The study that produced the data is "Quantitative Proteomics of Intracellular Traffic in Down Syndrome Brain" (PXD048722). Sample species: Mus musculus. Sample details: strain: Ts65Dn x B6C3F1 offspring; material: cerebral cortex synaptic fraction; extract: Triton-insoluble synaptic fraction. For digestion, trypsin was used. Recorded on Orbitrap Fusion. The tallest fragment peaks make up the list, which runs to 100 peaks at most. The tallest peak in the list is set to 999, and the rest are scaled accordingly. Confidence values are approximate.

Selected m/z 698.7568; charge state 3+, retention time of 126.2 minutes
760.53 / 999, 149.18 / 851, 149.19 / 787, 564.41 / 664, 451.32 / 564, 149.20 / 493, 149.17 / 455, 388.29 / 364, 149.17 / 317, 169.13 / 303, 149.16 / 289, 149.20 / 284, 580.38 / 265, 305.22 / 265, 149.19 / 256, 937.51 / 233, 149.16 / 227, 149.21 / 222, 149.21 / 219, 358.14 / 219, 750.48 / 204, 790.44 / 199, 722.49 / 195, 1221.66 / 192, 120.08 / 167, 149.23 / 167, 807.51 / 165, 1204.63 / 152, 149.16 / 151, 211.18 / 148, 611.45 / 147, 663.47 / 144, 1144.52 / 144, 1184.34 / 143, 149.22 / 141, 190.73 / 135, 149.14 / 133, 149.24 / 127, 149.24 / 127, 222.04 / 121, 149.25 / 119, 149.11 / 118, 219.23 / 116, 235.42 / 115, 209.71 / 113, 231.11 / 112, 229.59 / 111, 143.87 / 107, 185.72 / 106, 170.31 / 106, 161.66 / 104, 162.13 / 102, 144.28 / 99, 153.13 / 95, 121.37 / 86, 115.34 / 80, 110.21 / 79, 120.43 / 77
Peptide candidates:
1. AVFK(tmtpro)GGQDNIPVLK(tmtpro)	near certain, 99%
Formula: C84[13C]14H162N20[15N]4O25
Calculated monoisotopic mass: 2093.2494 Da
Mass error: -0.4 ppm
Bonds covered: 7 of 13
Source protein: Sodium/potassium-transporting ATPase subunit alpha-3 (Atp1a3, Q6PIC6)
Position in protein: 421-434
Measured neutral mass: 2093.249 Da
Order taken from the database: A1-K4, G6-N9
Explained peaks: 120.08 = Imm-F | 305.22 = tag ion | 358.14 = int. QDN | 451.32 = y1 | 564.41 = y2 | 663.47 = y3 | 722.49 = a4 | 750.48 = b4 | 760.53 = y4 | 807.51 = b5 | 1204.63 = b9-NH3 | 1221.66 = b9